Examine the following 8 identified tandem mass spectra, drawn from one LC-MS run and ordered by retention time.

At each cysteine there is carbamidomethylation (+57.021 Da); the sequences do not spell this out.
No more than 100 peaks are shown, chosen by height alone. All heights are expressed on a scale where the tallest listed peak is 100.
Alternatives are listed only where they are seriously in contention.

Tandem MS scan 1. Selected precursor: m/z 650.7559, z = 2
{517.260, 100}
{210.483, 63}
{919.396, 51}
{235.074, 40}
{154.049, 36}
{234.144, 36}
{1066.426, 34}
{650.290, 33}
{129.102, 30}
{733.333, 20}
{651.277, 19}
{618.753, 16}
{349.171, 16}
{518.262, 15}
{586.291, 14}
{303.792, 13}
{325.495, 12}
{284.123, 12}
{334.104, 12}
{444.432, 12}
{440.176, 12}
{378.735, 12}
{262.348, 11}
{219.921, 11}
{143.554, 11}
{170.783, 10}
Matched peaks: 234.144 -> y2+ +SK, 349.171 -> y3+ +D, 517.260 -> y5+ +PA, 733.333 -> y7+ +TD, 919.396 -> y9+ +GE, 1066.426 -> y10+ +M[Oxidation], 235.074 -> b2+ +SM[Oxidation], 129.102 -> y1-H2O+, 618.753 -> precursor-CH4SO++, 284.123 -> int. DPA, 334.104 -> int. M[Oxidation]GE, 518.262 -> y5+ isotope
Interpretation: SM[Oxidation]M[Oxidation]GETDPADSK
ID confidence: 0.99
Could also be: n/a
Mods: oxidation on M2 and oxidation on M3; Precursor mass error: +1.0 ppm; Bond coverage: 6 of 11; From protein: Nucleoside diphosphate kinase (LOC116296968, A0A6P8I8H1)

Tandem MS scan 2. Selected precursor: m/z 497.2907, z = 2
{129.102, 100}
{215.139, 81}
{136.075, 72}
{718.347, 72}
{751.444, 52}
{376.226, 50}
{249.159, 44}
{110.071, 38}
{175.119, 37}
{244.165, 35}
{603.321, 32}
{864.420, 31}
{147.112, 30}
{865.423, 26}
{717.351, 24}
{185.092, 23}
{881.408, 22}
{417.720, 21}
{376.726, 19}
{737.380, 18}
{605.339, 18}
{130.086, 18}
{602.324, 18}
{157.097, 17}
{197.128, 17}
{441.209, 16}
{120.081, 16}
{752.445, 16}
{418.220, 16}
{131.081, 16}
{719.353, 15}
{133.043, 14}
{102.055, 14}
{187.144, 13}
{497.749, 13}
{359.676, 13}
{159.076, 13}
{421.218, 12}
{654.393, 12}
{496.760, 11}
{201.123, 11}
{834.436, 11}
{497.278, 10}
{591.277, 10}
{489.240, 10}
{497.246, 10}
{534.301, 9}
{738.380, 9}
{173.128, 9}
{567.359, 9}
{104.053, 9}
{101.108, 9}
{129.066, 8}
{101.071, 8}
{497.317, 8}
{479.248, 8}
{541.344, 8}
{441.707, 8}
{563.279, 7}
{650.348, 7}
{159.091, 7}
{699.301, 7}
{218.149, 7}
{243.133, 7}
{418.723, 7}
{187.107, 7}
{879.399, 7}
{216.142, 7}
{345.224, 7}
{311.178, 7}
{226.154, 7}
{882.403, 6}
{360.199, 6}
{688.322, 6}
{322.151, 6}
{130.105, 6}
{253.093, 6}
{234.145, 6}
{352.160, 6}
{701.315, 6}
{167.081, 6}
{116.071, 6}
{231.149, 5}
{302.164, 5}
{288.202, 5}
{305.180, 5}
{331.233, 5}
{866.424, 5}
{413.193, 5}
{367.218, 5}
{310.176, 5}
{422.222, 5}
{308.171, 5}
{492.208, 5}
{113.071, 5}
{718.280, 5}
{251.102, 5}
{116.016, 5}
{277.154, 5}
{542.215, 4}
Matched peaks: 147.112 -> y1+ +K, 218.149 -> y2+ +A, 331.233 -> y3+ +L, 567.359 -> y5+ +HV, 654.393 -> y6+ +S, 751.444 -> y7+ +P, 376.226 -> y7++, 243.133 -> b2+ +EI, 129.102 -> y1-H2O+, 130.086 -> y1-NH3+, 201.123 -> y2-NH3+, 367.218 -> y7-H2O++, 102.055 -> a1+, 215.139 -> a2+, 322.151 -> int. PSH, 421.218 -> int. PSHV, 534.301 -> int. PSHVL, 605.339 -> int. PSHVLA, 101.108 -> immonium K, 110.071 -> immonium H, 130.105 -> y1-H2O+ isotope, 216.142 -> a2+ isotope, 376.726 -> y7++ isotope, 422.222 -> int. PSHV isotope, 752.445 -> y7+ isotope
Interpretation: EIPSHVLAK
ID confidence: 0.99
Could also be: n/a
Mods: none; Precursor mass error: +1.4 ppm; Bond coverage: 6 of 8; From protein: Elongin-C (LOC116298834, A0A6P8IC78)

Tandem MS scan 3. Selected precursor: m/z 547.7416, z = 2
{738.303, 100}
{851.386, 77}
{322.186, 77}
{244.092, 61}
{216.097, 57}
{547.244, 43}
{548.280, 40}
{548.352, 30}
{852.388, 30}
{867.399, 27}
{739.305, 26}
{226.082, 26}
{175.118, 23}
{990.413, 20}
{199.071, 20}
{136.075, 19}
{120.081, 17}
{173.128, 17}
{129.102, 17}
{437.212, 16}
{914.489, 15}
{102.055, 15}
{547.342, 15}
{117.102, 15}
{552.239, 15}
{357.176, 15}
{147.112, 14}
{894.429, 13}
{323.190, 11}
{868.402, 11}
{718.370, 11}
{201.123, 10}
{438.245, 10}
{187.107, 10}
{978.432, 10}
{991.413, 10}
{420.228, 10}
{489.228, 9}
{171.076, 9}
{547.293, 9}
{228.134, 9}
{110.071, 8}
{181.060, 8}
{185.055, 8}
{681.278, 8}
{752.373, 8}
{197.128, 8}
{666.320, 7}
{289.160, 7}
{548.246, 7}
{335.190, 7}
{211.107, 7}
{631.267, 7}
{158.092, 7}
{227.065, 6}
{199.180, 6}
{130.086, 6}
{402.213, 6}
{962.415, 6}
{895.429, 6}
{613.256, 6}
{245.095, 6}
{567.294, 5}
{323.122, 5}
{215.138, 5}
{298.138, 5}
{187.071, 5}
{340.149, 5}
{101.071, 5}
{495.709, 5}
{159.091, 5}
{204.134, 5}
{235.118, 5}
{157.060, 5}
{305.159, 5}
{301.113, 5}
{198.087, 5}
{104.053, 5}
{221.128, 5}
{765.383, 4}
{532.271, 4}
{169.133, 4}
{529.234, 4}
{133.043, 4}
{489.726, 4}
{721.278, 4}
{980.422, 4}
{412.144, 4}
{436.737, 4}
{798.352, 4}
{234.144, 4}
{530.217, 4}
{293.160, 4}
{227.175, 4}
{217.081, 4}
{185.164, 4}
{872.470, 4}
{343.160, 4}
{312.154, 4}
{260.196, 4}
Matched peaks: 175.118 -> y1+ +R, 322.186 -> y2+ +F, 437.212 -> y3+ +D, 552.239 -> y4+ +D, 681.278 -> y5+ +E, 738.303 -> y6+ +G, 851.386 -> y7+ +L, 980.422 -> y8+ +E, 244.092 -> b2+ +NE, 357.176 -> b3+ +L, 158.092 -> y1-NH3+, 305.159 -> y2-NH3+, 721.278 -> y6-NH3+, 962.415 -> y8-H2O+, 226.082 -> b2-H2O+, 227.065 -> b2-NH3+, 340.149 -> b3-NH3+, 216.097 -> a2+, 187.071 -> int. GE, 102.055 -> immonium E, 120.081 -> immonium F, 245.095 -> b2+ isotope, 323.190 -> y2+ isotope, 739.305 -> y6+ isotope, 852.388 -> y7+ isotope
Interpretation: NELGEDDFR
ID confidence: 0.99
Could also be: n/a
Mods: none; Precursor mass error: +0.9 ppm; Bond coverage: 8 of 8; From protein: Hemicentin-1-like (LOC116297261, A0A6P8I0R0)

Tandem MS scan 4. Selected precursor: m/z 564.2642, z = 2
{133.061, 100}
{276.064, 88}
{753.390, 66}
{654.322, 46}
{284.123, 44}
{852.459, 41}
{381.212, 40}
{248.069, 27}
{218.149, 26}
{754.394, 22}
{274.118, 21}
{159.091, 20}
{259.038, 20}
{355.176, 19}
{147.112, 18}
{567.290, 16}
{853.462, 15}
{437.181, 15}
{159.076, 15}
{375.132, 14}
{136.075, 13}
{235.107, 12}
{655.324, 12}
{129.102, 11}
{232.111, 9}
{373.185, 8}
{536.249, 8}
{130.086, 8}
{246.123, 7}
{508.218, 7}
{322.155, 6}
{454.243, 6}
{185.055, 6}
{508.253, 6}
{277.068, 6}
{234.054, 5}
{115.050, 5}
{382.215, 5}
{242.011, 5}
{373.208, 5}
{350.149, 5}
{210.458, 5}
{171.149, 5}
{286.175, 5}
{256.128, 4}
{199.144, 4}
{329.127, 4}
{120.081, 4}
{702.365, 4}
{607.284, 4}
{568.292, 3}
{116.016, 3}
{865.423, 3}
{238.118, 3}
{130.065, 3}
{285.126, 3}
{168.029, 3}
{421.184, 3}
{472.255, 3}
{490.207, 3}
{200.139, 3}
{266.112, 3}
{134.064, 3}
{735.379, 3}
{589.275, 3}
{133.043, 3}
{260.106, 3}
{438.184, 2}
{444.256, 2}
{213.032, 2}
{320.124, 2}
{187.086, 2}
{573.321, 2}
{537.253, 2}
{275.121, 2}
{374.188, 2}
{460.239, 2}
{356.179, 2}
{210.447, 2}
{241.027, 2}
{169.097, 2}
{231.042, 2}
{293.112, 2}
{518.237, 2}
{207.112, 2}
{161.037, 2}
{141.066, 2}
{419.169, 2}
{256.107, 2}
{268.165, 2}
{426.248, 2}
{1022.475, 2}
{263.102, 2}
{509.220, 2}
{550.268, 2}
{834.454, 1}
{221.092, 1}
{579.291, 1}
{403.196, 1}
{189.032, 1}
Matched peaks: 147.112 -> y1+ +K, 218.149 -> y2+ +A, 381.212 -> y3+ +Y, 567.290 -> y4+ +W, 654.322 -> y5+ +S, 753.390 -> y6+ +V, 852.459 -> y7+ +V, 276.064 -> b2+ +DC, 375.132 -> b3+ +V, 129.102 -> y1-H2O+, 130.086 -> y1-NH3+, 200.139 -> y2-H2O+, 550.268 -> y4-NH3+, 735.379 -> y6-H2O+, 834.454 -> y7-H2O+, 248.069 -> a2+, 171.149 -> int. VV-CO, 199.144 -> int. VV, 207.112 -> int. YA-CO, 232.111 -> int. CV-CO, 235.107 -> int. YA, 246.123 -> int. SW-CO, 256.107 -> int. SW-H2O, 260.106 -> int. CV, 268.165 -> int. VVS-H2O, 274.118 -> int. SW, 286.175 -> int. VVS, 322.155 -> int. WY-CO, 350.149 -> int. WY, 355.176 -> int. VSW-H2O, 373.185 -> int. VSW, 419.169 -> int. SWY-H2O, 421.184 -> int. WYA, 437.181 -> int. SWY, 472.255 -> int. VVSW, 508.218 -> int. SWYA, 536.249 -> int. VSWY, 133.043 -> immonium C(cam), 136.075 -> immonium Y, 159.091 -> immonium W, 275.121 -> int. SW isotope, 277.068 -> b2+ isotope, 356.179 -> int. VSW-H2O isotope, 374.188 -> int. VSW isotope, 382.215 -> y3+ isotope, 438.184 -> int. SWY isotope, 509.220 -> int. SWYA isotope, 537.253 -> int. VSWY isotope, 568.292 -> y4+ isotope, 655.324 -> y5+ isotope, 754.394 -> y6+ isotope, 853.462 -> y7+ isotope
Interpretation: DCVVSWYAK
ID confidence: 0.99
Could also be: n/a
Mods: only the fixed ones; Precursor mass error: +1.9 ppm; Bond coverage: 7 of 8; From protein: Nascent polypeptide-associated complex subunit alpha, muscle-specific form-like isoform X1 (LOC116289450, A0A6P8H9N4)

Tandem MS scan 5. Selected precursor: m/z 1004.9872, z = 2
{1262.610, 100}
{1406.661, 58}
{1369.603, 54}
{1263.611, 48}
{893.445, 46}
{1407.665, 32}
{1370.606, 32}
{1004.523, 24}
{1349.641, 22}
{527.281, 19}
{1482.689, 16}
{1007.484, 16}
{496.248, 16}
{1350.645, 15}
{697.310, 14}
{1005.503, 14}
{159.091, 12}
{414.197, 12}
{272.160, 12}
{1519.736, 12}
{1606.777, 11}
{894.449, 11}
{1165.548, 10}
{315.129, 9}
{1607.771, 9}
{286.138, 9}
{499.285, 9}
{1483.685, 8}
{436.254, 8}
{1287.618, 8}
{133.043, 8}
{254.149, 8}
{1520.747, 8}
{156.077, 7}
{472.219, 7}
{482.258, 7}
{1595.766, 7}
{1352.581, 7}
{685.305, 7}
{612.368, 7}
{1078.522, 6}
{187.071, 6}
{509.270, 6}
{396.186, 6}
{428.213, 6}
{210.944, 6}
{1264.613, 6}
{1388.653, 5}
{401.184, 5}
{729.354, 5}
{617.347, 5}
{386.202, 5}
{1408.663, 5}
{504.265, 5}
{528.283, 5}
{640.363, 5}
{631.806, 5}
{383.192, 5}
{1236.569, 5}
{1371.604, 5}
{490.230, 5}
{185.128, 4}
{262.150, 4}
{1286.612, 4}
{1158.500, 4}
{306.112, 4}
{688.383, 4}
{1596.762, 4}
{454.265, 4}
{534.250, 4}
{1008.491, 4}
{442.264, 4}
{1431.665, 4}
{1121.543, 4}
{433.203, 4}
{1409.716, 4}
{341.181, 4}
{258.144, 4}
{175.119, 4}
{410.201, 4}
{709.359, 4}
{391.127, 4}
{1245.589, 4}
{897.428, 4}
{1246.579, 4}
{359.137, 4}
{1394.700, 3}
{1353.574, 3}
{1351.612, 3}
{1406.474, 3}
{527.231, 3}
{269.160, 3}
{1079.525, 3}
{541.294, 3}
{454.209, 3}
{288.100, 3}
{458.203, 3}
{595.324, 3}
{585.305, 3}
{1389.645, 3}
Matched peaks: 433.203 -> y4+, 534.250 -> y5+ +T, 697.310 -> y6+ +Y, 897.428 -> y8+ +SI, 1158.500 -> y10+ +CT, 1369.603 -> y12+ +PN, 685.305 -> y12++, 1482.689 -> y13+ +L, 1595.766 -> y14+ +I, 315.129 -> b4+, 414.197 -> b5+ +V, 527.281 -> b6+ +I, 640.363 -> b7+ +L, 1352.581 -> y12-NH3+, 396.186 -> b5-H2O+, 509.270 -> b6-H2O+, 386.202 -> a5+, 499.285 -> a6+, 612.368 -> a7+, 286.138 -> int. GEV, 133.043 -> immonium C(cam), 528.283 -> b6+ isotope, 1353.574 -> y12-NH3+ isotope, 1370.606 -> y12+ isotope, 1371.604 -> y12+ 2nd isotope, 1483.685 -> y13+ isotope, 1596.762 -> y14+ isotope
Interpretation: GAGEVILPNCTSIYTNDGK
ID confidence: 0.99
Could also be: n/a
Mods: only the fixed ones; Precursor mass error: +1.3 ppm; Bond coverage: 9 of 18; From protein: Calcium-transporting ATPase (LOC116299017, A0A6P8IDH5)

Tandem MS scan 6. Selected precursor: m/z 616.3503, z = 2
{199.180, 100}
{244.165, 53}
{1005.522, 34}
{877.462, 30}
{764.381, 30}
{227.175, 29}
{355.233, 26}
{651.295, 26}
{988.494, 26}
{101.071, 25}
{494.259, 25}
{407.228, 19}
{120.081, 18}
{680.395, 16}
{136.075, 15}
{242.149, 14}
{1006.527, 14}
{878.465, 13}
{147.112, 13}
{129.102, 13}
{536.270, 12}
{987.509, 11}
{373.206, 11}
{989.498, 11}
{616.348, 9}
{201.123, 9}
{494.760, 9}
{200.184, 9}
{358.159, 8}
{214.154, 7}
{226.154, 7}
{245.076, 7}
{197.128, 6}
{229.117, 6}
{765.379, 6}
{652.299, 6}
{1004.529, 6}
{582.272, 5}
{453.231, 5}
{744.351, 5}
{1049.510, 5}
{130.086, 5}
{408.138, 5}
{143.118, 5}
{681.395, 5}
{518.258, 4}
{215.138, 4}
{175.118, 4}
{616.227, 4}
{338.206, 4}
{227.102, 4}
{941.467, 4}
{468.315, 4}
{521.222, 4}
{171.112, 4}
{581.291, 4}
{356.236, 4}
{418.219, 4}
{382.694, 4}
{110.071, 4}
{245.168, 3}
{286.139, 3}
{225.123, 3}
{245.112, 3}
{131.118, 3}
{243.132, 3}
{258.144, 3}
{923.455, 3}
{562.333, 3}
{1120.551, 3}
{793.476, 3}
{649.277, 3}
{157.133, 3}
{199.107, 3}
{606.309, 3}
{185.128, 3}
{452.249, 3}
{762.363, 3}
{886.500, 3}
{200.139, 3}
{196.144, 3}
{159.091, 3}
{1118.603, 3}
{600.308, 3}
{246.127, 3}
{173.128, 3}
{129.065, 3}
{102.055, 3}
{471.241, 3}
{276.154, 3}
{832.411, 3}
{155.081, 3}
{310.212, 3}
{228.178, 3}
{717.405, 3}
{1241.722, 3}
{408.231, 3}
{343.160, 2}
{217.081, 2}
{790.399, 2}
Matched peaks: 147.112 -> y1+ +K, 244.165 -> y2+ +P, 407.228 -> y3+ +Y, 536.270 -> y4+ +E, 651.295 -> y5+ +D, 764.381 -> y6+ +L, 382.694 -> y6++, 877.462 -> y7+ +L, 1005.522 -> y8+ +Q, 1118.603 -> y9+ +I, 227.175 -> b2+ +LI, 355.233 -> b3+ +Q, 468.315 -> b4+ +L, 129.102 -> y1-H2O+, 130.086 -> y1-NH3+, 226.154 -> y2-H2O+, 518.258 -> y4-H2O+, 987.509 -> y8-H2O+, 988.494 -> y8-NH3+, 494.259 -> y8-H2O++, 338.206 -> b3-NH3+, 199.180 -> a2+, 616.348 -> precursor++, 201.123 -> int. LD-CO, 214.154 -> int. IQ-CO, 217.081 -> int. DE-CO, 229.117 -> int. LD, 242.149 -> int. IQ, 245.076 -> int. DE, 358.159 -> int. LDE, 408.138 -> int. DEY, 471.241 -> int. LLDE, 521.222 -> int. LDEY, 101.071 -> immonium Q, 102.055 -> immonium E, 136.075 -> immonium Y, 200.184 -> a2+ isotope, 228.178 -> b2+ isotope, 245.168 -> y2+ isotope, 356.236 -> b3+ isotope, 408.231 -> y3+ isotope, 494.760 -> y8-H2O++ isotope, 652.299 -> y5+ isotope, 765.379 -> y6+ isotope, 878.465 -> y7+ isotope, 989.498 -> y8-NH3+ isotope, 1006.527 -> y8+ isotope
Interpretation: LIQLLDEYPK
ID confidence: 0.99
Could also be: n/a
Mods: none; Precursor mass error: +0.0 ppm; Bond coverage: 9 of 9; From protein: 60S acidic ribosomal protein P0 (LOC116299765, A0A6P8IEL0)

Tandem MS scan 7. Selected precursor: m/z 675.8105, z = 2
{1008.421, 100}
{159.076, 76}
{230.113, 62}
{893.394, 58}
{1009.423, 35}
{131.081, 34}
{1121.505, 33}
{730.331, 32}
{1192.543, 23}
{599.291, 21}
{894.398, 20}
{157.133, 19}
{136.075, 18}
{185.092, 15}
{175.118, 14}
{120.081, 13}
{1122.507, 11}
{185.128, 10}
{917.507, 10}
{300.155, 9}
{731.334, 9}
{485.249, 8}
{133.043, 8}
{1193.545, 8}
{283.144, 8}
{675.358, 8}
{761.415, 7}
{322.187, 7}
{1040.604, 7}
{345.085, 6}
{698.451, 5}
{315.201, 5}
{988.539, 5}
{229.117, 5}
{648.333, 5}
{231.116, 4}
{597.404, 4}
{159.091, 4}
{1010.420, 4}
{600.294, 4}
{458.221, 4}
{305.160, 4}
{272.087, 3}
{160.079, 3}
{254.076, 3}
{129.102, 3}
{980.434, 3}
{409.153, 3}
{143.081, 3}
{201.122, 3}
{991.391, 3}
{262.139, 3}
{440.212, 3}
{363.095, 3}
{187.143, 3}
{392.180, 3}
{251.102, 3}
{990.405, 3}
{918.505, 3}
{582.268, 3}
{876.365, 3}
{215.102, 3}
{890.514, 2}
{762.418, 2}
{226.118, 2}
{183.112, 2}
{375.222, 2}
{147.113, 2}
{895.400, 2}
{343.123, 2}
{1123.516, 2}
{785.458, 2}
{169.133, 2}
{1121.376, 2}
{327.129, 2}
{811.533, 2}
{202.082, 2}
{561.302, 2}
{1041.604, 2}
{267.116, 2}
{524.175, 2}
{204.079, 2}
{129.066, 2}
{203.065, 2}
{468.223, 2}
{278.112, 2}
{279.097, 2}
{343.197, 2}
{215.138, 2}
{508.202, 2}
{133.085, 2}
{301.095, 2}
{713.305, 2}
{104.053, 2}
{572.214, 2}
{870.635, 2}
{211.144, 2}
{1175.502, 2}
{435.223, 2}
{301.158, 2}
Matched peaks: 175.118 -> y1+ +R, 322.187 -> y2+ +F, 485.249 -> y3+ +Y, 599.291 -> y4+ +N, 730.331 -> y5+ +M, 893.394 -> y6+ +Y, 1008.421 -> y7+ +D, 1121.505 -> y8+ +L, 1192.543 -> y9+ +A, 159.076 -> b2+ +SA, 230.113 -> b3+ +A, 343.197 -> b4+ +L, 458.221 -> b5+ +D, 305.160 -> y2-NH3+, 468.223 -> y3-NH3+, 582.268 -> y4-NH3+, 713.305 -> y5-NH3+, 876.365 -> y6-NH3+, 990.405 -> y7-H2O+, 991.391 -> y7-NH3+, 440.212 -> b5-H2O+, 131.081 -> a2+, 315.201 -> a4+, 143.081 -> int. AA, 157.133 -> int. AL-CO, 185.128 -> int. AL, 201.122 -> int. LD-CO, 229.117 -> int. LD, 251.102 -> int. DY-CO, 278.112 -> int. NY, 279.097 -> int. DY, 300.155 -> int. ALD, 392.180 -> int. LDY, 409.153 -> int. YMN, 524.175 -> int. DYMN, 572.214 -> int. YMNY, 104.053 -> immonium M, 120.081 -> immonium F, 136.075 -> immonium Y, 160.079 -> b2+ isotope, 231.116 -> b3+ isotope, 301.158 -> int. ALD isotope, 600.294 -> y4+ isotope, 731.334 -> y5+ isotope, 894.398 -> y6+ isotope, 895.400 -> y6+ 2nd isotope, 1009.423 -> y7+ isotope, 1010.420 -> y7+ 2nd isotope, 1122.507 -> y8+ isotope, 1123.516 -> y8+ 2nd isotope, 1193.545 -> y9+ isotope
Interpretation: SAALDYMNYFR
ID confidence: 0.99
Could also be: n/a
Mods: none; Precursor mass error: -0.7 ppm; Bond coverage: 9 of 10; From protein: Nascent polypeptide-associated complex subunit alpha, muscle-specific form-like isoform X1 (LOC116289450, A0A6P8H9N4)
Probably mixed in: FYNDLTPILVR (2+), giving 597.404 -> y5+, 698.451 -> y6+, 811.533 -> y7+, 1040.604 -> y9+

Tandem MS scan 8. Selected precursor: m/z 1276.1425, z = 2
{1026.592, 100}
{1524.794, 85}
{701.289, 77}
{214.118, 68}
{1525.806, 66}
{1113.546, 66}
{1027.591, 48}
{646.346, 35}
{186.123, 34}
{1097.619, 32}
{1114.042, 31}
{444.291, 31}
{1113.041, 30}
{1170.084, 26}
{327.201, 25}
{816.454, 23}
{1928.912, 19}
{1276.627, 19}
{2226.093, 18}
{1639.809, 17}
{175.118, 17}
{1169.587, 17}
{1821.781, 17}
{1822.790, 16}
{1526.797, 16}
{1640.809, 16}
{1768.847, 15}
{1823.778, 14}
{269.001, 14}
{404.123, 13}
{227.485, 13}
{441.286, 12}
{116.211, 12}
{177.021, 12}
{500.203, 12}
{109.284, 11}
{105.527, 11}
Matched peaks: 175.118 -> y1+ +R, 444.291 -> y4+ +AVV, 646.346 -> y6+ +SD, 816.454 -> y8+ +GI, 1026.592 -> y10+ +PL, 1097.619 -> y11+ +A, 1524.794 -> y15+, 1639.809 -> y16+ +D, 1113.041 -> y21++, 1169.587 -> y22++ +L, 214.118 -> b2+ +NV, 327.201 -> b3+ +L, 186.123 -> a2+, 404.123 -> int. CQD, 701.289 -> int. PSLCQD, 1027.591 -> y10+ isotope, 1113.546 -> y21++ isotope, 1114.042 -> y21++ 2nd isotope, 1170.084 -> y22++ isotope, 1525.806 -> y15+ isotope, 1526.797 -> y15+ 2nd isotope, 1640.809 -> y16+ isotope
Interpretation: NVLPSLCQDPSNEAPLGISDAVVR
ID confidence: 0.90
Could also be: n/a
Mods: only the fixed ones; Precursor mass error: -1.7 ppm; Bond coverage: 10 of 23; From protein: C3 and PZP-like alpha-2-macroglobulin domain-containing protein 8 (LOC116306501, A0A6P8J4K2)

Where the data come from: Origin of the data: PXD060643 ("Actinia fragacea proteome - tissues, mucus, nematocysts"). The sample comes from Actinia fragacea. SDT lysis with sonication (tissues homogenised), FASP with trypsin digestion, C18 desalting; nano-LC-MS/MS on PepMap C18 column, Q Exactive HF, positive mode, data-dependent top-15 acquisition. The sample: material: nematocysts; extract: SDT buffer protein extract, trypsin digest. The digesting enzyme was trypsin. The mass spectrometer used for acquisition was Q Exactive HF.